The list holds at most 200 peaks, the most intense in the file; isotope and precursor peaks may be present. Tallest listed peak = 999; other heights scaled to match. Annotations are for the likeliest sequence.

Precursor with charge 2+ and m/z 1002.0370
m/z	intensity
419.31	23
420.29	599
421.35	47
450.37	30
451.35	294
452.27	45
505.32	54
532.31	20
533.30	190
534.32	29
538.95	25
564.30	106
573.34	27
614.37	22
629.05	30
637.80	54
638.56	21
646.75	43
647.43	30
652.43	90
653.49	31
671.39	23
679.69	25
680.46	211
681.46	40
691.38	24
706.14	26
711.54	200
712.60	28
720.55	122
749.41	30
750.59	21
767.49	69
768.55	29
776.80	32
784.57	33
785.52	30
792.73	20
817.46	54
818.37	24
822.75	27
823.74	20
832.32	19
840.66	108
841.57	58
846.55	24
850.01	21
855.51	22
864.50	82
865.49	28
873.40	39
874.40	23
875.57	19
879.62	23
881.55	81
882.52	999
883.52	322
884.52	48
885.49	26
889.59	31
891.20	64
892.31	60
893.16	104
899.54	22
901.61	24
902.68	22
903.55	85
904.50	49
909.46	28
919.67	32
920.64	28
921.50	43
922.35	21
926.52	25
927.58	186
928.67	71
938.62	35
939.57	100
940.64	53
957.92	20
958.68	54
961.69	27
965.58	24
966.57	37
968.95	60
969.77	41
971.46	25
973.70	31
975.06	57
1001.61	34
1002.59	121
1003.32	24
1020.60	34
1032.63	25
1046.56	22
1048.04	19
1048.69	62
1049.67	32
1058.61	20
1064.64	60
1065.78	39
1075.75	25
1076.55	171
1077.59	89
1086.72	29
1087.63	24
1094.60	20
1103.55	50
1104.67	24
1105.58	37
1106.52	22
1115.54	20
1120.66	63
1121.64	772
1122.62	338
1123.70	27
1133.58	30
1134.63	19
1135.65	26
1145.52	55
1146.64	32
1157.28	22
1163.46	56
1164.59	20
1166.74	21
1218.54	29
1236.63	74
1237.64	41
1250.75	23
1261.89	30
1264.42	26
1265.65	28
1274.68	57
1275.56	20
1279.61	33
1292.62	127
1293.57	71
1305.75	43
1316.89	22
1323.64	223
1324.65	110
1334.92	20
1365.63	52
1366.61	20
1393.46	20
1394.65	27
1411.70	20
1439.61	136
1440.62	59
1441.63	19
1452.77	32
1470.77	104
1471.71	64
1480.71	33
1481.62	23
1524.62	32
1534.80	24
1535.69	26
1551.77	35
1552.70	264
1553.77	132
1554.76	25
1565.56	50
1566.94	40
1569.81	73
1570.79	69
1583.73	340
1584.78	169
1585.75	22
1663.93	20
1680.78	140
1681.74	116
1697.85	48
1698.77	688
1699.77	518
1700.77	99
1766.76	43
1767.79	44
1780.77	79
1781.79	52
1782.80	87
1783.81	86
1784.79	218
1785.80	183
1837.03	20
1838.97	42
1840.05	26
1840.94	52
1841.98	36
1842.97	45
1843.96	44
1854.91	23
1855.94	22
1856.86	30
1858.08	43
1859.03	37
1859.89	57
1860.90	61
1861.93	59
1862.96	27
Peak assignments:
  451.35 y1 +K(itraq8)
  564.30 y2 +L
  711.54 y3 +F
  840.66 y4 +E
  927.58 y5 +S
  1064.64 y6 +H
  1121.64 y7 +G
  1236.63 y8 +D
  1323.64 y9 +S
  1470.77 y10 +F
  1583.73 y11 +L
  420.29 b1 +(itraq8)-D
  533.30 b2 +L
  680.46 b3 +F
  767.49 b4 +S
  882.52 b5 +D
  939.57 b6 +G
  1076.55 b7 +H
  1292.62 b9 +SE
  1439.61 b10 +F
  720.55 b10^2
  1552.70 b11 +L
  1452.77 y10-H2O
  749.41 b4-H2O
  864.50 b5-H2O
  921.50 b6-H2O
  1058.61 b7-H2O
  1145.52 b8-H2O
  1274.68 b9-H2O
  1534.80 b11-H2O
  505.32 a2
  652.43 a3
  421.35 b1 13C
  452.27 y1 13C
  534.32 b2 13C
  681.46 b3 13C
  712.60 y3 13C
  768.55 b4 13C
  841.57 y4 13C
  865.49 b5-H2O 13C
  883.52 b5 13C
  922.35 b6-H2O 13C
  928.67 y5 13C
  940.64 b6 13C
  1065.78 y6 13C
  1077.59 b7 13C
  1122.62 y7 13C
  1146.64 b8-H2O 13C
  1237.64 y8 13C
  1293.57 b9 13C
  1324.65 y9 13C
  1440.62 b10 13C
  1471.71 y10 13C
  1553.77 b11 13C
  1584.78 y11 13C
Best candidate: (itraq8)-DLFSDGHSEFLK(itraq8) - 0.99
Calculated mass: 2002.0621 Da; Mass error: -1.3 ppm; Matched intensity: 53%; From protein: Protein disulfide-isomerase A3 (Pdia3, P11598)

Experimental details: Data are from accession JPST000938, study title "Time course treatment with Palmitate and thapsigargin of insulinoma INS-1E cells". This one is from Rattus rattus. Conditions of this sample: material: INS-1E insulinoma cells; strain: INS-1E. Protease for the digest: trypsin. Acquisition: CID on LTQ Orbitrap Velos. Fragment m/z values are accurate only to about 0.5.